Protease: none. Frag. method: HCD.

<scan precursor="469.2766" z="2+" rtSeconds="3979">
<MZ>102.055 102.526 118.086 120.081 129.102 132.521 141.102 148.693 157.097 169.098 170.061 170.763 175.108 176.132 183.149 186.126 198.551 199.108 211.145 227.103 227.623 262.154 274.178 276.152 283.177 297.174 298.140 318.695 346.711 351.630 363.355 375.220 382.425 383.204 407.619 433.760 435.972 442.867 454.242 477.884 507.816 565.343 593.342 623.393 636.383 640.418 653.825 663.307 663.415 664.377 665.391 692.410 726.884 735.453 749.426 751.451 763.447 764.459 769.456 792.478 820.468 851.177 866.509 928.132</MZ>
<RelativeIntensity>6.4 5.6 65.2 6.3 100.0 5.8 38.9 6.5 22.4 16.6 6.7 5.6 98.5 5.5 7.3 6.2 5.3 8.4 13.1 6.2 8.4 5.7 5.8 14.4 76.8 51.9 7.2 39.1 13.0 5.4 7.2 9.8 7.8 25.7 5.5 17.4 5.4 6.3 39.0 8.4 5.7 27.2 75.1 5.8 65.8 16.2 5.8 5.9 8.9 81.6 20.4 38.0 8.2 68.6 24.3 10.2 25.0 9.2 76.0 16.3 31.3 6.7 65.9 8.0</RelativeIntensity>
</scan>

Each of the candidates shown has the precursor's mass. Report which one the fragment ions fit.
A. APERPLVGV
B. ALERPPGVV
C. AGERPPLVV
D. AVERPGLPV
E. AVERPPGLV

Final answer: A, APERPLVGV. b and y ions matched to peaks: 15 for A, 6 for B, 4 for C, 4 for D and 4 for E.

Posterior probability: 99%
What each peak is:
mz,ion
102.055,Imm-E
118.086,y1
141.102,a2
157.097,y2-H2O
169.098,b2
175.108,y2
183.149,int. PL-CO
199.108,int. PE-CO
211.145,int. PL
227.103,int. PE
227.623,b4²⁺
274.178,y3
276.152,b5²⁺
298.140,b3
383.204,int. PER
433.760,y8²⁺
454.242,b4
593.342,int. PERPL
623.393,y6-NH3
636.383,a6
640.418,y6
664.377,b6
692.410,int. PERPLV
735.453,a7
751.451,y7-H2O
763.447,b7
769.456,y7
792.478,a8
820.468,b8
866.509,y8